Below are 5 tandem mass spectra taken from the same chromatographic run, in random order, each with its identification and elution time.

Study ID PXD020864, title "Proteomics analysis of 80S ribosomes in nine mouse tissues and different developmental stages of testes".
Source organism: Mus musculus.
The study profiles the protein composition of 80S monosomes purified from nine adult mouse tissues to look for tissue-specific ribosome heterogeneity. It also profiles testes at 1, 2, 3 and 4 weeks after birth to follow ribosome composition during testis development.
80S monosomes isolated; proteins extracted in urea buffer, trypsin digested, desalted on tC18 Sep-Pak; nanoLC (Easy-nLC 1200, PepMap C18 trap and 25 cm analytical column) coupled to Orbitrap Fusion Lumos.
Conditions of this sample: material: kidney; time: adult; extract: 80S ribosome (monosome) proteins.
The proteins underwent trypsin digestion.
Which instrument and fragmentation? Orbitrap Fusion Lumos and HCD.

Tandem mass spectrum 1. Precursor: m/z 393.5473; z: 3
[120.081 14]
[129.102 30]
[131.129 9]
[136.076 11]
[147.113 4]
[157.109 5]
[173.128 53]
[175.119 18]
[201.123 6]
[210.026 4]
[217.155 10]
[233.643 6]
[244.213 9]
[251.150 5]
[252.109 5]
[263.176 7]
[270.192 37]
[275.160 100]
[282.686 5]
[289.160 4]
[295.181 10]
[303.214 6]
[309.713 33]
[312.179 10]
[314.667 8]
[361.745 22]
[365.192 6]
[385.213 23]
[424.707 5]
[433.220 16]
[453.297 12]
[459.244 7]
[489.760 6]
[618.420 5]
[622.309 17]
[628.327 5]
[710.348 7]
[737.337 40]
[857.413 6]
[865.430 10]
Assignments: 173.128: a2 | 737.337: y5 | 175.119: y1 | 622.309: y4 | 433.220: y6^2+ | 120.081: F immonium | 136.076: Y immonium | 312.179: y2 | 865.430: y6 | 459.244: y3 | 489.760: y7^2+ | 201.123: b2 | 424.707: y6-17^2+ | 157.109: y1-18
Candidate: SIIKDYFHR, probability 0.99
RT: 38.0 min

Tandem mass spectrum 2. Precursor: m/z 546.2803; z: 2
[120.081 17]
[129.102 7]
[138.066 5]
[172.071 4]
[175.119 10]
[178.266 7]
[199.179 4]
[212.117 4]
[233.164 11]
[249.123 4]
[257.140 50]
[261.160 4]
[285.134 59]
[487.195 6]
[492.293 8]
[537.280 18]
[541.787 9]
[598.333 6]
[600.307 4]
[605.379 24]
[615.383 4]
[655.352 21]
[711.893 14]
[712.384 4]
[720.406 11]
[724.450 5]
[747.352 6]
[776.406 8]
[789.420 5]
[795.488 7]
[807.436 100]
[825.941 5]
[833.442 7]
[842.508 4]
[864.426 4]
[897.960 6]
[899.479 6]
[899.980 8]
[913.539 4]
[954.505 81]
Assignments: 807.436: y7 | 954.505: y8 | 285.134: b2 | 257.140: a2 | 605.379: y5 | 537.280: precursor-18^2+ | 120.081: F immonium | 720.406: y6 | 233.164: int. IF-28 | 175.119: y1 | 492.293: y4 | 487.195: b4 | 747.352: b6 | 789.420: y7-18 | 261.160: int. IF
Candidate: HFSDIFLGR, probability 0.90
RT: 54.2 min

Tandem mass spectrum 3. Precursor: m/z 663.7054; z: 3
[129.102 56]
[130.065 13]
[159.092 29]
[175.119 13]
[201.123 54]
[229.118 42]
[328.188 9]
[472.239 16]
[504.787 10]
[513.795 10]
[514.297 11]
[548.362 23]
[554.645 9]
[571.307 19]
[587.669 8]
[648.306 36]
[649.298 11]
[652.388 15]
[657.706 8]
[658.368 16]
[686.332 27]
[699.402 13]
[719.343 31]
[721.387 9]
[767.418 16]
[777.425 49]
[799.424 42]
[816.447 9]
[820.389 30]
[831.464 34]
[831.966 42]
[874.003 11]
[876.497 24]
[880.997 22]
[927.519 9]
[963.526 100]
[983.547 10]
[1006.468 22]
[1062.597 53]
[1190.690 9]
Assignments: 963.526: y8 | 201.123: a2 | 1062.597: y9 | 777.425: y6 | 799.424: b7 | 831.966: y14^2+ 13C | 229.118: b2 | 831.464: y14^2+ | 686.332: b6 | 876.497: y7 | 548.362: y4 | 880.997: y15^2+ | 571.307: b5 | 767.418: y13^2+ | 472.239: int. KDDI | 652.388: y11^2+ | 175.119: y1 | 514.297: b9^2+ 13C | 513.795: b9^2+ | 504.787: b9-18^2+ | 721.387: b13^2+ | 1190.690: y10 | 328.188: b3 | 927.519: b8 | 554.645: y14^3+ | 657.706: precursor-18^3+ | 587.669: y15^3+
Candidate: DLVKDDIKVSVNDFIIR, probability 0.99
RT: 71.1 min

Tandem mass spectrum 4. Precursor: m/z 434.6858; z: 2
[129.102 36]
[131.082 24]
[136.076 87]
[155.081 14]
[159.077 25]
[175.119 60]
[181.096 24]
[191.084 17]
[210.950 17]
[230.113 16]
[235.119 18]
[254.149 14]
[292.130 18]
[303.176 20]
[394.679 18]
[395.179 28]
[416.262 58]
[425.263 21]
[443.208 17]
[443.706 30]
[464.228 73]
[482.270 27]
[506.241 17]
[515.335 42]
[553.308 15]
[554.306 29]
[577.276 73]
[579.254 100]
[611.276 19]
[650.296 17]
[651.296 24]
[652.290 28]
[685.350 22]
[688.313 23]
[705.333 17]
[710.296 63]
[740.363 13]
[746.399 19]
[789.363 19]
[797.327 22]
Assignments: 579.254: y5 | 464.228: y4 | 710.296: y6 | 175.119: y1 | 159.077: b2 | 131.082: a2 | 797.327: y7
Candidate: ASMDGTMR, probability 0.99
RT: 13.6 min

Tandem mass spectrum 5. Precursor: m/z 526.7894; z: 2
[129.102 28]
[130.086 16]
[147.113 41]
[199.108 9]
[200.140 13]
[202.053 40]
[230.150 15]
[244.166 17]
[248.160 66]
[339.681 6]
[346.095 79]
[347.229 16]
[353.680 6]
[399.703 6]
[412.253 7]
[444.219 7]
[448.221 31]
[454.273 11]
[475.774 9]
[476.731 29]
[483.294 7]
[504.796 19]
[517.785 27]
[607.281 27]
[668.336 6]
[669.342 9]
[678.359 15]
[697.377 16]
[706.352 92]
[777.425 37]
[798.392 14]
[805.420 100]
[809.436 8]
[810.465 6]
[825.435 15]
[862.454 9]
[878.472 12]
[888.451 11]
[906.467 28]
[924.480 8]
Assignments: 805.420: b7 | 706.352: b6 | 248.160: y2 | 147.113: y1 | 777.425: a7 | 906.467: b8 | 129.102: y1-18 | 517.785: precursor-18^2+ | 607.281: b5 | 347.229: y3 | 130.086: y1-17 | 678.359: a6 | 230.150: y2-18 | 878.472: a8 | 888.451: b8-18 | 809.436: y7 | 444.219: b4 | 353.680: b6^2+
Candidate: SRAEYVVTK, probability 0.99
RT: 10.3 min